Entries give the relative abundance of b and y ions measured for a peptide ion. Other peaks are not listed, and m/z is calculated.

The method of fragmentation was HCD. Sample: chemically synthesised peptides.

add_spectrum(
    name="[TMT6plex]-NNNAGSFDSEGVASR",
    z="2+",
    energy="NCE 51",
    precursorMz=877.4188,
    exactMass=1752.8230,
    data=[(1049.485, 6, "b8"), (934.458, 2, "b7"), (820.380, 2, "y8"), (787.390, 16, "b6"), (705.353, 28, "y7"), (700.358, 26, "b5"), (643.336, 22, "b4"), (618.321, 5, "y6"), (572.299, 61, "b3"), (489.278, 38, "y5"), (458.256, 56, "b2"), (432.257, 6, "y4"), (344.213, 83, "b1"), (333.188, 15, "y3"), (262.151, 21, "y2"), (175.119, 100, "y1")]
)

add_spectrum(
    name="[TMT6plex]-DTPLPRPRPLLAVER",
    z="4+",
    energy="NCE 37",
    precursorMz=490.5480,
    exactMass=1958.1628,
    data=[(797.488, 17, "y7"), (778.977, 5, "b12++"), (757.470, 4, "y13++"), (743.459, 1, "b11++"), (708.944, 1, "y12++"), (700.435, 17, "y6"), (656.382, 14, "b4"), (652.401, 7, "y11++"), (595.691, 25, "b14+++"), (587.351, 34, "y5"), (581.848, 5, "b8++"), (552.677, 14, "b13+++"), (538.998, 66, "y14+++"), (525.825, 25, "y9++"), (519.654, 22, "b12+++"), (505.316, 11, "y13+++"), (495.975, 6, "b11+++"), (477.298, 1, "y8++"), (474.267, 45, "y4"), (472.965, 1, "y12+++"), (458.280, 4, "b10+++"), (455.271, 7, "b6++"), (446.245, 100, "b2"), (435.270, 7, "y11+++"), (420.586, 2, "b9+++"), (403.230, 14, "y3"), (399.248, 2, "y7++"), (388.235, 8, "b8+++"), (345.197, 34, "b1"), (304.162, 7, "y2"), (175.119, 46, "y1")]
)

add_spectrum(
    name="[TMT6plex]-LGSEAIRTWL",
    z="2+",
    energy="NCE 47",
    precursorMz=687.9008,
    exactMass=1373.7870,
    data=[(1032.547, 12, "y9"), (975.526, 2, "y8"), (888.494, 2, "y7"), (800.472, 16, "b6"), (759.451, 13, "y6"), (687.387, 82, "b5"), (616.350, 100, "b4"), (575.330, 9, "y4"), (529.314, 2, "b8++"), (487.308, 24, "b3"), (478.790, 8, "b7++"), (400.276, 16, "b2"), (343.254, 27, "b1"), (318.181, 8, "y2"), (132.102, 4, "y1")]
)

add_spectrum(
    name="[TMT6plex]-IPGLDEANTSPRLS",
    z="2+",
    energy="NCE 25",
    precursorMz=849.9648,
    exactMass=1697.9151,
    data=[(1356.675, 25, "y13"), (1227.642, 1, "b10"), (974.490, 9, "y9"), (854.482, 3, "b6"), (845.448, 5, "y8"), (797.444, 6, "b13++"), (774.410, 1, "y7"), (740.901, 4, "b12++"), (725.440, 11, "b5"), (678.841, 16, "y13++"), (610.413, 2, "b4"), (559.320, 2, "y5"), (472.288, 3, "y4"), (343.254, 100, "b1")]
)

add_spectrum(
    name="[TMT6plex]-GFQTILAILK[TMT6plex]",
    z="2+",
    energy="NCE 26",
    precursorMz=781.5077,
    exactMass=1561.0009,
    data=[(1275.824, 12, "y9"), (1186.740, 60, "b9"), (1128.755, 27, "y8"), (1073.656, 54, "b8"), (1000.697, 39, "y7"), (960.572, 61, "b7"), (899.649, 23, "y6"), (889.534, 64, "b6"), (786.565, 89, "y5"), (776.450, 78, "b5"), (673.481, 71, "y4"), (663.366, 35, "b4"), (602.444, 40, "y3"), (562.319, 36, "b3"), (489.360, 75, "y2"), (434.260, 29, "b2"), (376.276, 100, "y1"), (287.192, 16, "b1")]
)

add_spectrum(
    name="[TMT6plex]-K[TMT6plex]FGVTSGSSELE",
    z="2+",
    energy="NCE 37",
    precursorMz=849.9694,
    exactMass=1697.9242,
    data=[(1309.752, 6, "b9"), (1222.720, 8, "b8"), (1135.688, 11, "b7"), (1078.666, 9, "b6"), (991.634, 10, "b5"), (890.586, 26, "b4"), (791.518, 27, "b3"), (776.443, 11, "b11++"), (734.497, 17, "b2"), (719.901, 82, "b10++"), (655.379, 67, "b9++"), (611.863, 100, "b8++"), (587.428, 45, "b1"), (568.347, 69, "b7++"), (539.837, 47, "b6++"), (261.145, 29, "y2"), (148.060, 23, "y1")]
)

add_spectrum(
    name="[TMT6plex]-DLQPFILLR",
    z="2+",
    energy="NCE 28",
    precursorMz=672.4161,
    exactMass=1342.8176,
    data=[(1169.713, 20, "b8"), (1056.629, 15, "b7"), (999.635, 26, "y8"), (943.545, 20, "b6"), (886.551, 14, "y7"), (830.461, 17, "b5"), (758.492, 48, "y6"), (586.340, 88, "b3"), (514.371, 3, "y4"), (458.281, 40, "b2"), (401.287, 10, "y3"), (345.197, 71, "b1"), (288.203, 6, "y2"), (175.119, 100, "y1")]
)